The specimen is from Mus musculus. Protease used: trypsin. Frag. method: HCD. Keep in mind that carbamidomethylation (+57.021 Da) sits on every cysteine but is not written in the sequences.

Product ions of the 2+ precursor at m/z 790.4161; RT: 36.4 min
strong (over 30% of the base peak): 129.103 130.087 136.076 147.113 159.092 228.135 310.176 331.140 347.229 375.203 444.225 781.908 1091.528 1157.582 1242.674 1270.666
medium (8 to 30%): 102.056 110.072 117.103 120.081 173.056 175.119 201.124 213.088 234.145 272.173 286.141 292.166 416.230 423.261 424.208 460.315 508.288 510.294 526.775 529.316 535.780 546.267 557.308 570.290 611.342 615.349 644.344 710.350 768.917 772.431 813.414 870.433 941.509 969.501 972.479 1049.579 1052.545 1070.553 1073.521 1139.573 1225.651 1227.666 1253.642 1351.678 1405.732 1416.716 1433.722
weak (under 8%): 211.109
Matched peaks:
  147.11 y1 +K
  310.18 y2 +Y
  423.26 y3 +L
  510.29 y4 +S
  611.34 y5 +T
  173.06 b1 +(carb)-E
  286.14 b2 +L
  813.41 b6
  870.43 b7 +G
  969.50 b8 +V
  1070.55 b9 +T
  535.78 b9²⁺
  1157.58 b10 +S
  1270.67 b11 +L
  1433.72 b12 +Y
  129.10 y1-H2O
  130.09 y1-NH3
  292.17 y2-H2O
  1052.55 b9-H2O
  526.78 b9-H2O²⁺
  1139.57 b10-H2O
  570.29 b10-H2O²⁺
  1253.64 b11-NH3
  1416.72 b12-NH3
  941.51 a8
  1242.67 a11
  1405.73 a12
  781.91 parent-NH3²⁺
  201.12 internal VT
  102.06 E immonium
  136.08 Y immonium
Candidate peptides:
#1 (carb)-ELIREEGVTSLYK | favoured, 75%